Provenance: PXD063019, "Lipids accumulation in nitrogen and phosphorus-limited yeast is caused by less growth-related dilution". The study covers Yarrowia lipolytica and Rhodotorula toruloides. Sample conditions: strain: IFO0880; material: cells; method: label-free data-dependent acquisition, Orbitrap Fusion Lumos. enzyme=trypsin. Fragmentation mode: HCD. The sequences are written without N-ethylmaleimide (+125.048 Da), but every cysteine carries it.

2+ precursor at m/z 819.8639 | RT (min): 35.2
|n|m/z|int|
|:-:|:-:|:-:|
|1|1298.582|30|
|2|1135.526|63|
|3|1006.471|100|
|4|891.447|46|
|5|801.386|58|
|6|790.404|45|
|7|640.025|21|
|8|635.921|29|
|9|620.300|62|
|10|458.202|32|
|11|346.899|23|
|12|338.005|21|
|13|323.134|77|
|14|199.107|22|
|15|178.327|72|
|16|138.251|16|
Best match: EPNYEDTGITENTR, 0.90
Mods: none | Chemical formula: C67H103N19O29 | Theoretical neutral mass: 1637.7169 Da | Error: -2.2 ppm | Share of listed intensity explained: 62% | Precursor neutral mass: 1637.713 Da | Order not shown by the fragments: E1-N3, G8-I9, T10-R14
Assignments:
  620.300 y5
  790.404 y7
  891.447 y8
  1006.471 y9
  1135.526 y10
  1298.582 y11
  323.134 b3-18
  199.107 a2